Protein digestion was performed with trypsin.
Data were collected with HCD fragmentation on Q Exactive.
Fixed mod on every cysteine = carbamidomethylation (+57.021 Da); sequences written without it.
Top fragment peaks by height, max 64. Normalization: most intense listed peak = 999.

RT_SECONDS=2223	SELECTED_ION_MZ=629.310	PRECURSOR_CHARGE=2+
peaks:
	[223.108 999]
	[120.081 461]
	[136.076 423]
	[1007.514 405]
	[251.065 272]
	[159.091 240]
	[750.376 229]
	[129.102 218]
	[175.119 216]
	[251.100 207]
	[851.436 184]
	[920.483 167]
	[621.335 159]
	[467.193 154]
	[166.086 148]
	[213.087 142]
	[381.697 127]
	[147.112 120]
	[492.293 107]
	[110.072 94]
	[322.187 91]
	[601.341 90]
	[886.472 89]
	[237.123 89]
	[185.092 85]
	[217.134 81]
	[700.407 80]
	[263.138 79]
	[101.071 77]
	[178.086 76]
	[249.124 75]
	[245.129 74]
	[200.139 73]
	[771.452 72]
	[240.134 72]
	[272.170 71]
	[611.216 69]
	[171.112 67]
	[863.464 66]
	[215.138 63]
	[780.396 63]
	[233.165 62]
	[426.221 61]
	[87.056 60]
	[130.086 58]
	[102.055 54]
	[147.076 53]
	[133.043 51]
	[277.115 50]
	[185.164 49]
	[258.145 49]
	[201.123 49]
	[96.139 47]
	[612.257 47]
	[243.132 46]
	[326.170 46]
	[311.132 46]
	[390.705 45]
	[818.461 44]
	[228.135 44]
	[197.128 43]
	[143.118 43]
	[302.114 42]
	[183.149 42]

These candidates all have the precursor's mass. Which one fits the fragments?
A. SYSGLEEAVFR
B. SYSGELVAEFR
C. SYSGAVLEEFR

SYSGLEEAVFR, candidate A. b and y ions matched to peaks: 9 for A, 7 for B and 6 for C.

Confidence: 99%
Explained peaks: 102.06 (Imm-E); 120.08 (Imm-F); 136.08 (Imm-Y); 143.12 (internal GL-CO); 171.11 (internal GL); 175.12 (y1); 215.14 (internal LE-CO); 223.11 (a2); 240.13 (internal SGL-H2O); 243.13 (internal LE); 251.10 (b2); 258.15 (internal SGL); 322.19 (y2); 492.29 (y4); 621.34 (y5); 750.38 (y6); 863.46 (y7); 920.48 (y8); 1007.51 (y9)